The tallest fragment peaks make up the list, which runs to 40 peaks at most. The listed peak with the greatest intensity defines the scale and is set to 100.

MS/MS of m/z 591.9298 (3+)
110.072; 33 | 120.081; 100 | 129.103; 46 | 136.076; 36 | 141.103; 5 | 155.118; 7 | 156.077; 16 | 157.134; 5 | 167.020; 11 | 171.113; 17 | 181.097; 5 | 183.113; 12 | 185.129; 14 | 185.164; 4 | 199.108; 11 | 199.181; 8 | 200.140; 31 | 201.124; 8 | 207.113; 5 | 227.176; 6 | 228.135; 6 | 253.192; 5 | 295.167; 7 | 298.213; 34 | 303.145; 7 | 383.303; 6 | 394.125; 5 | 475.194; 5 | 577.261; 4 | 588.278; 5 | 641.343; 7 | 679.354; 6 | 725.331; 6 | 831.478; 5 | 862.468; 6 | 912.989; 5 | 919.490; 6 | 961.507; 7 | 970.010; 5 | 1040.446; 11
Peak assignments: 110.072 (immonium H) | 120.081 (immonium F) | 136.076 (immonium Y) | 156.077 (y1) | 171.113 (internal LG) | 200.140 (a2) | 228.135 (b2) | 303.145 (y2) | 394.125 (internal DDY) | 475.194 (y4) | 588.278 (y5) | 725.331 (y6) | 1040.446 (y9)
Top candidate: NLDDYIDAEHLGDFH (high, 99%)
PTMs: none | Theoretical neutral mass: 1772.7642 Da | Error: +1.9 ppm | Matched intensity: 53% | Taxon: Homo sapiens | Residues whose order the peaks leave open: N1-L2, D3-I6, D7-E9, G12-D13

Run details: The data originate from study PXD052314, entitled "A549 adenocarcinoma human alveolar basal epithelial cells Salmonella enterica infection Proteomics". The study covers Escherichia coli and Homo sapiens. Conditions of this sample: strain: A549; material: cells. The peptides were not produced by a protease digestion step. These are HCD spectra acquired on Orbitrap Exploris 480.